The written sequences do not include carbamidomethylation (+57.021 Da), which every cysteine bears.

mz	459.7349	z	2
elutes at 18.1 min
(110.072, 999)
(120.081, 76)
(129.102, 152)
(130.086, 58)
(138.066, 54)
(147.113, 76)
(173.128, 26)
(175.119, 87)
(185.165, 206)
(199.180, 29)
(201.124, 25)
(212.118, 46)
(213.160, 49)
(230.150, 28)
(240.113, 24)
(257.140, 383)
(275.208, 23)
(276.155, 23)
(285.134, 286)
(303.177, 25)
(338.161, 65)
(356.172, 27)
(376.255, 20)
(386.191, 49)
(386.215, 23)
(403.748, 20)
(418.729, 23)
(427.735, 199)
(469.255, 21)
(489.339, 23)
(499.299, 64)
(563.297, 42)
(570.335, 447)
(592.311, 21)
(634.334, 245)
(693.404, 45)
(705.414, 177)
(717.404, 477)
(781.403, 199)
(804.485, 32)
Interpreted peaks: 110.072 = imm. H, 120.081 = imm. F, 175.119 = y1+, 257.140 = a2+, 285.134 = b2+, 303.177 = y2+, 338.161 = b3-H2O+, 356.172 = b3+, 386.215 = y3-CH4SO+, 427.735 = parent-CH4SO++, 469.255 = b4+, 499.299 = y4-CH4SO+, 563.297 = y4+, 570.335 = y5-CH4SO+, 634.334 = y5+, 717.404 = y6-CH4SO+, 781.403 = y6+
Likeliest peptide: HFALM(+15.99)QR
Confidence: almost certain
Elemental formula: C40H63N13O10S
Order not fixed by the main ion series: none

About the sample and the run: Enzyme used for proteolysis: trypsin. Recorded on Q Exactive HF-X.